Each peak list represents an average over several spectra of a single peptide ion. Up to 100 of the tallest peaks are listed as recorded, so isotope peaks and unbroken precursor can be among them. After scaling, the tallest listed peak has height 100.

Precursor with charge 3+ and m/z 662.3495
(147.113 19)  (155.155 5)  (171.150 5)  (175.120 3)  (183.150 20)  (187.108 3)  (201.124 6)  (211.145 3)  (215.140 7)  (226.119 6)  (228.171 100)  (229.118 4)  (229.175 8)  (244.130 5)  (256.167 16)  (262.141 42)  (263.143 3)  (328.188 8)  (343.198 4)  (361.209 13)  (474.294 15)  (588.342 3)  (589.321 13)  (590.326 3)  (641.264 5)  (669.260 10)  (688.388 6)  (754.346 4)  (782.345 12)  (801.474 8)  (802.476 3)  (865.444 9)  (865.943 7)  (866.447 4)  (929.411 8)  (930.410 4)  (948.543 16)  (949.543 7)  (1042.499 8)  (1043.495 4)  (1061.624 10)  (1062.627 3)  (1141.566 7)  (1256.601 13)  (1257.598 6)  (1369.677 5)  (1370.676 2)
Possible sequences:
  [Carbamidomethyl]-VVSGGTDNHLFLVDLVDK (99%)
Backbone bonds with an ion: 11 of 17; Protein: Serine hydroxymethyltransferase (glyA, P0A825); Position in protein: 309-326; Order not fixed by the main ion series: V1-V2, G4-H9
Peak labels:
147.113,y1 +K
262.141,y2 +D
361.209,y3 +V
474.294,y4 +L
589.321,y5 +D
688.388,y6 +V
801.474,y7 +L
948.543,y8 +F
1061.624,y9 +L
865.444,y16++
256.167,b2 +[Carbamidomethyl]-VV
343.198,b3 +S
244.130,y2-H2O
228.171,a2
187.108,internal VS
201.124,internal DL-CO
229.118,internal DL
328.188,internal LVD
229.175,a2 isotope
263.143,y2 isotope
590.326,y5 isotope
802.476,y7 isotope
865.943,y16++ isotope
866.447,y16++ 2nd isotope
949.543,y8 isotope
1062.627,y9 isotope

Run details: Source species: Escherichia coli. Fragmentation mode: HCD.